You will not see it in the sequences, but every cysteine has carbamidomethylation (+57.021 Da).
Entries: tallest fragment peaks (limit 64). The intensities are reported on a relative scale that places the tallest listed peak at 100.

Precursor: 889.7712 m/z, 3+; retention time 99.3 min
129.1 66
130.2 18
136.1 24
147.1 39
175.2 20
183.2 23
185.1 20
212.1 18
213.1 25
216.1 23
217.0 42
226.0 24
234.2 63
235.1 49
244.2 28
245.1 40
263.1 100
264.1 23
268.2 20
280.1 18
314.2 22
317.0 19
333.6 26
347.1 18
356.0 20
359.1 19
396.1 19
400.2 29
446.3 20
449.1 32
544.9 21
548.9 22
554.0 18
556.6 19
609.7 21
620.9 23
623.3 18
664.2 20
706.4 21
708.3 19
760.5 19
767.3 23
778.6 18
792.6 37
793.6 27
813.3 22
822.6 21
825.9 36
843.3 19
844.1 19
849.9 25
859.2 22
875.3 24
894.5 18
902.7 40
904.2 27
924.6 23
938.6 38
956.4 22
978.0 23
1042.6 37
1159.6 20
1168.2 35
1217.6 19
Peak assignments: {"147.1": "y1", "234.2": "y2", "347.1": "y3", "446.3": "y4", "859.2": "y16++", "902.7": "y17++", "263.1": "b2", "449.1": "b4", "1217.6": "b23++", "129.1": "y1-H2O", "216.1": "y2-H2O", "245.1": "b2-H2O"}
Hits:
1. FDADESQASASAVTDRQDDVLVISK	fairly confident
Calculated mass: 2666.2671 Da
Mass error: +9.2 ppm
Explained intensity: 28%
Bonds covered: 8 of 24
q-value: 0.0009
Protein match: U3 small nucleolar RNA-associated protein 16 (BUD21, Q08492)
Location: 8-32
Order taken from the database: F1-D2, A3-D4, E5-A8, A10-L21

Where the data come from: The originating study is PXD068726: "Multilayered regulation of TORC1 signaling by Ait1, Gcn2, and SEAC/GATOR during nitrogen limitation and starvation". The sample was sourced from Saccharomyces cerevisiae. Proteins reduced/alkylated (TCEP, iodoacetamide), digested with LysC then trypsin, C18 desalted, phosphopeptides enriched with Ti(IV)-IMAC (flow-through kept for total protein); label-free LC-MS/MS on Orbitrap Fusion Lumos. Proteins were subjected to digestion with trypsin. Tandem mass spectra were obtained on Orbitrap Fusion Lumos. Fragment masses are of low resolution, good to about 0.5 m/z.